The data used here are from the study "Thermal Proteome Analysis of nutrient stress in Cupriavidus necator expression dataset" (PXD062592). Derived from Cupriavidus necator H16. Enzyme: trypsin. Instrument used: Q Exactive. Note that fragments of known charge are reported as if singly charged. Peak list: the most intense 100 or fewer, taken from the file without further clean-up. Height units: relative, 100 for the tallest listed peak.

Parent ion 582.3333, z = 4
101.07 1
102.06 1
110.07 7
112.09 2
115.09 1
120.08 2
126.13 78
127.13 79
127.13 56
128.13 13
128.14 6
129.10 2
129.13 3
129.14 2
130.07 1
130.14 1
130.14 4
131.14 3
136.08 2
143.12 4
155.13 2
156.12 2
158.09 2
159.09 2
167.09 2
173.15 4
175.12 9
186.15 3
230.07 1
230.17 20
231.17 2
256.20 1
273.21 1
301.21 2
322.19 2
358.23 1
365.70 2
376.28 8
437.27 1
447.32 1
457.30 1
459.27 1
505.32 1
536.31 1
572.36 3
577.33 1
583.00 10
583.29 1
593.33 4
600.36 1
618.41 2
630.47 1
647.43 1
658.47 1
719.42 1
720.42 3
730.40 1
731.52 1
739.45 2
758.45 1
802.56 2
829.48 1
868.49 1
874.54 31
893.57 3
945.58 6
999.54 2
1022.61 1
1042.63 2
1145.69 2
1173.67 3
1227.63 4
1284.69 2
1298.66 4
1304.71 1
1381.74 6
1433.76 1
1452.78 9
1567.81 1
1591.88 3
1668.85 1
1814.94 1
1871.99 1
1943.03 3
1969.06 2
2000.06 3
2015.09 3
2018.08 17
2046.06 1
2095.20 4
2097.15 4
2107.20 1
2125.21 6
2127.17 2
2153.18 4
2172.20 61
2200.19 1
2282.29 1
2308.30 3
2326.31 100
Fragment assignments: 376.28 y1, 893.57 y3, 1022.61 y4, 577.33 y5++, 1284.69 y6, 1381.74 y7, 1452.78 y8, 1567.81 y9, 1668.85 y10, 301.21 b1, 658.47 b2, 874.54 b4, 945.58 b5, 1042.63 b6, 1173.67 b7, 1304.71 b8, 1433.76 b9, 273.21 a1, 630.47 a2, 731.52 a3, 2326.31 prec, 102.06 E immonium, 230.17 intact tag, 126.13 tag reporter, 127.13 tag reporter, 127.13 tag reporter, 128.13 tag reporter, 128.14 tag reporter, 129.13 tag reporter, 129.14 tag reporter, 130.14 tag reporter, 130.14 tag reporter, 131.14 tag reporter, 231.17 intact tag 13C
Possible identities:
* (tmt)-AK(tmt)TDAPMMEC(cam)K(tmt)K(tmt) (prob. 0.99)
Mods: a TMT 6/10/11-plex tag on the N-terminus, a TMT 6/10/11-plex tag on K2, carbamidomethylation on C10, a TMT 6/10/11-plex tag on K11 and a TMT 6/10/11-plex tag on K12; Chemical formula: C89[13C]16H180N20[15N]4O27S3; Monoisotopic mass: 2325.3030 Da; Precursor mass error: +0.5 ppm; Bond coverage: 10 of 11; Order not shown by the fragments: C10-K11